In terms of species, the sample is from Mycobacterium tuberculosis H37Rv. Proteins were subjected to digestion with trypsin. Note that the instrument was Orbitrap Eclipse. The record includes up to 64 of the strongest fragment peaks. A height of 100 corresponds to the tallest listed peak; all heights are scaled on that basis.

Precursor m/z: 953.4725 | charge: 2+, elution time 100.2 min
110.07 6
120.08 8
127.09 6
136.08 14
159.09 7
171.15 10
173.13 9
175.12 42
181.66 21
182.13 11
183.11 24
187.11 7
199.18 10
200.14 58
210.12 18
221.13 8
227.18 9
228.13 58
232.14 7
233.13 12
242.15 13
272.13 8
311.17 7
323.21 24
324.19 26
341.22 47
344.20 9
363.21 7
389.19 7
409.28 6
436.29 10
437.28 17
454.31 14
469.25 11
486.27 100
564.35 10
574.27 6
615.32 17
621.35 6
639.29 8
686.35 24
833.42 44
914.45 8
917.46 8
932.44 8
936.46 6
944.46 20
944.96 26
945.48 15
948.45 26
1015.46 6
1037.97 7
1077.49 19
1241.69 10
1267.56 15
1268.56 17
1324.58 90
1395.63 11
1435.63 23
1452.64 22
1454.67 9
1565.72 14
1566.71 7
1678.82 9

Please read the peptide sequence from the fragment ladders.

The precursor appears at m/z 953.4725 with charge 2+; its neutral mass is 1904.930 Da.

The y ladder begins at 19.018 (water plus a proton) and is read from the C-terminus:
y1 175.12: +156.10 = R
y(n) 486.27: +311.15 = a stretch of undetermined residues
y(n) 615.32: +129.05 = E
y(n) 686.35: +71.03 = A
y(n) 833.42: +147.07 = F
y(n) 948.45: +115.03 = D
y(n) 1077.49: +129.04 = E
y(n) 1267.56: +190.07 = W(+3.99)
y(n) 1324.58: +57.02 = G
y(n) 1452.64: +128.06 = Q
y(n) 1565.72: +113.08 = L/I
y(n) 1678.82: +113.10 = L/I
From the last y ion to the intact peptide (MH+): 227.12 = a gap that fits L/I + N, or Q + V (order open)

The b ladder begins at 1.007 (a proton) and is read from the N-terminus:
b2 228.13: +227.12 = a gap that fits A + R, or L/I + N, or Q + V (order open)
b3 341.22: +113.09 = L/I
b4 454.31: +113.09 = L/I

What the steps support is [227.12]LLQGW[Trp->Kynurenin]EDFAE[311.15]R; they leave the rest open. Each L may be isoleucine.

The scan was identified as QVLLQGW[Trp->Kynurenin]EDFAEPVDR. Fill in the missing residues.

Gap 227.12 -> QV (227.127)
Gap 311.15 -> PVD (311.148)
The whole peptide comes to 1904.927 Da, against 1904.930 measured.

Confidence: 0.90
What each peak is:
m/z 120.08: immonium F
m/z 159.09: immonium W
m/z 175.12: y1
m/z 199.18: int. LL-CO
m/z 200.14: a2
m/z 210.12: b2-H2O
m/z 227.18: int. LL
m/z 228.13: b2
m/z 242.15: int. LQ
m/z 323.21: b3-H2O
m/z 324.19: b3-NH3
m/z 341.22: b3
m/z 436.29: b4-H2O
m/z 454.31: b4
m/z 469.25: y4-NH3
m/z 486.27: y4
m/z 564.35: b5-H2O
m/z 615.32: y5
m/z 686.35: y6
m/z 833.42: y7
m/z 944.46: p-H2O^2
m/z 944.96: p-NH3^2
m/z 948.45: y8
m/z 1077.49: y9
m/z 1267.56: y10
m/z 1268.56: y10 13C
m/z 1324.58: y11
m/z 1435.63: y12-NH3
m/z 1452.64: y12
m/z 1565.72: y13
m/z 1678.82: y14